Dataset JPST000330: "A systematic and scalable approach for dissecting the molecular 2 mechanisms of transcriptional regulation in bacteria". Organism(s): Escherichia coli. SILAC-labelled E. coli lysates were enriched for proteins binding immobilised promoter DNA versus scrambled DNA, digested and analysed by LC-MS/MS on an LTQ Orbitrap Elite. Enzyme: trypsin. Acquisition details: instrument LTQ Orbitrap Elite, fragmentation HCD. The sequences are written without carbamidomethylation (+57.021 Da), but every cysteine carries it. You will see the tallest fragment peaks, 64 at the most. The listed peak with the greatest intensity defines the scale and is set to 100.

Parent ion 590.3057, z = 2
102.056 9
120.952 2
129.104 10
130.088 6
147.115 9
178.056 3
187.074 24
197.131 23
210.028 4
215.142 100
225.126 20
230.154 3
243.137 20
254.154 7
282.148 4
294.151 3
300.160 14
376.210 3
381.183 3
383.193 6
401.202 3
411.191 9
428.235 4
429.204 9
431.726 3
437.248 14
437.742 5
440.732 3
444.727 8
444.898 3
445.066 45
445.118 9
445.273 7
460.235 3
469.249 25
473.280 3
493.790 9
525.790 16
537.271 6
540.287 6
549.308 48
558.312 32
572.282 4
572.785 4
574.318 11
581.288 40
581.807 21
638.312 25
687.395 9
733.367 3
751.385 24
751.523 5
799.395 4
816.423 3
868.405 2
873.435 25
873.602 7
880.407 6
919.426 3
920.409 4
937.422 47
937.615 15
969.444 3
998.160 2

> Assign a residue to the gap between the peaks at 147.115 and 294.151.
Spacing 147.036 -> methionine (M) with oxidation, residue mass 147.035.

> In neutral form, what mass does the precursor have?
The expression (m/z − 1.00728) × 2 evaluates to 1178.597 Da.

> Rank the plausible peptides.
ELGEITRSM[Oxidation]K
Confidence: 99%

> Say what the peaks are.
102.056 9 a1
120.952 2 unassigned
129.104 10 y1-H2O
130.088 6 y1-NH3
147.115 9 y1
178.056 3 unassigned
187.074 24 int. GE
197.131 23 unassigned
210.028 4 unassigned
215.142 100 a2
225.126 20 b2-H2O
230.154 3 y2-CH4SO
243.137 20 b2
254.154 7 unassigned
282.148 4 b3-H2O
294.151 3 y2
300.160 14 b3
376.210 3 y6++
381.183 3 y3
383.193 6 unassigned
401.202 3 a4
411.191 9 b4-H2O
428.235 4 unassigned
429.204 9 b4
431.726 3 y7-H2O++
437.248 14 y8-CH4SO++
437.742 5 unassigned
440.732 3 y7++
444.727 8 unassigned
444.898 3 unassigned
445.066 45 unassigned
445.118 9 unassigned
445.273 7 unassigned
460.235 3 y8-H2O++
469.249 25 y8++
473.280 3 y4-CH4SO
493.790 9 y9-CH4SO++
525.790 16 y9++
537.271 6 y4
540.287 6 unassigned
549.308 48 unassigned
558.312 32 precursor-CH4SO++
572.282 4 unassigned
572.785 4 unassigned
574.318 11 unassigned
581.288 40 precursor-H2O++
581.807 21 precursor-NH3++
638.312 25 y5
687.395 9 unassigned
733.367 3 unassigned
751.385 24 unassigned
751.523 5 unassigned
799.395 4 unassigned
816.423 3 unassigned
868.405 2 unassigned
873.435 25 unassigned
873.602 7 unassigned
880.407 6 unassigned
919.426 3 unassigned
920.409 4 unassigned
937.422 47 unassigned
937.615 15 unassigned
969.444 3 unassigned
998.160 2 unassigned

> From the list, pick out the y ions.
y1, y2, y3, y4, y5, y6, y7, y8 and y9.

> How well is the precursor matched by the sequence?
Error in ppm: +0.3 (calculated m/z 590.3055).

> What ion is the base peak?
The ion a2 accounts for m/z 215.142: the first 2 residues (EL), charge 1+, minus CO.